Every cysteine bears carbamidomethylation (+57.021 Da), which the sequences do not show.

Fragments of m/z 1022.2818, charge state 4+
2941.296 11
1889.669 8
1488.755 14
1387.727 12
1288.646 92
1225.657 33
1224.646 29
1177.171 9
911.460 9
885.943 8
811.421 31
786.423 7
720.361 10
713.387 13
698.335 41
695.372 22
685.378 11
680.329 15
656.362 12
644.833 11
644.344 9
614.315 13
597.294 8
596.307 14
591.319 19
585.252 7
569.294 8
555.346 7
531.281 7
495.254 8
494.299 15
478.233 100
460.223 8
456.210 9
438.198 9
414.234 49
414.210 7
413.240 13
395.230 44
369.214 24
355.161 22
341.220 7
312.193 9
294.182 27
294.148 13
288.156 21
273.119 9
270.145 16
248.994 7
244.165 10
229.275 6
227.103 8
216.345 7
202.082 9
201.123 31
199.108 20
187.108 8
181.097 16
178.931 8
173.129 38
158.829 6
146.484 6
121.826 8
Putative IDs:
  SISVGSTVLDLNTVASNIADSELPTITVPEQTLEIPSM(ox)K (90%)
Formula: C176H297N43O65S; Mass error: +0.1 ppm; Cleavages seen: 11 of 38; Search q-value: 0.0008; Observed mass: 4085.098 Da; Residues whose order the peaks leave open: S1-I2, V4-S6, T7-I26, E30-L33, P36-S37, M38-K39
Fragment ions: 173.129: a2; 181.097: internal-PT-H2O; 187.108: internal-SV; 199.108: internal-PT; 201.123: b2; 202.082: internal-SN; 227.103: internal-PE; 270.145: b3-H2O; 273.119: internal-ASN; 288.156: b3; 294.148: y2; 294.182: internal-LPT-H2O; 312.193: internal-LPT; 355.161: internal-PEQ; 369.214: b4-H2O; 413.240: internal-PTIT; 414.234: y4-CH4SO; 456.210: internal-PEQT; 460.223: y4-H2O; 478.233: y4; 531.281: b6; 569.294: internal-PEQTL; 591.319: y5; 596.307: y10^2; 614.315: b7-H2O; 644.833: y11^2; 656.362: y6-CH4SO; 698.335: internal-PEQTLE; 713.387: b8-H2O; 720.361: y6; 1224.646: y11-CH4SO; 1225.657: y11-CH4SO M+1; 1288.646: y11; 1387.727: y12; 1488.755: y13

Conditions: The peptides come from proteins digested with trypsin. The data come from Q Exactive.